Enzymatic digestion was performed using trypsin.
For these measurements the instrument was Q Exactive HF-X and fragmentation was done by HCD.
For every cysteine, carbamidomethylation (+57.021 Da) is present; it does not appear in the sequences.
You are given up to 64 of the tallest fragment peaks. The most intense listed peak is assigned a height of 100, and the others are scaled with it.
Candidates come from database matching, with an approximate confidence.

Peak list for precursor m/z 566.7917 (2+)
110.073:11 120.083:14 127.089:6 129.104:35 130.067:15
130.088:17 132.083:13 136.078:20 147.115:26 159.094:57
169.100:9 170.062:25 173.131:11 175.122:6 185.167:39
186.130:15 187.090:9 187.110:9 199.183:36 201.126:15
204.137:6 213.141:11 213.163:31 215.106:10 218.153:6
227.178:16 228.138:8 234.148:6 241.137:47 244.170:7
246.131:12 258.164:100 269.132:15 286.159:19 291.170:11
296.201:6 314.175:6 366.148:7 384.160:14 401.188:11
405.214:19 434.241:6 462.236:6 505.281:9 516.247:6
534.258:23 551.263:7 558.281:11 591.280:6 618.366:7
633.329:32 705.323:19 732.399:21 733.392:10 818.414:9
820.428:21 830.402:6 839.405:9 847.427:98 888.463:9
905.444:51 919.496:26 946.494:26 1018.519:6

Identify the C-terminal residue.
Lysine [K].

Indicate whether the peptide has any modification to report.
Modifications to report: none.

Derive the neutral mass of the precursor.
With 1.00728 as the proton mass, (m/z − 1.00728) × 2 = 1131.569 Da.

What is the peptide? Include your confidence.
WVDVVENSGK
Confidence in the match: high, 99%

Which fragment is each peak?
147.115 y1 | 204.137 y2 | 291.170 y3 | 405.214 y4 | 534.258 y5 | 633.329 y6 | 732.399 y7 | 847.427 y8 | 946.494 y9 | 286.159 b2 | 401.188 b3 | 129.104 y1-H2O | 130.088 y1-NH3 | 187.110 y2-NH3 | 516.247 y5-H2O | 830.402 y8-NH3 | 258.164 a2 | 558.281 precursor-NH3 2+ | 215.106 int(VD) | 314.175 int(VDV) | 159.094 imm W
Another precursor seems to contribute: VIVSDIAGTTR [z=2] - 175.122 y1 | 213.163 b2 | 434.241 y4 | 505.281 y5 | 618.366 y6 | 733.392 y7 | 820.428 y8 | 919.496 y9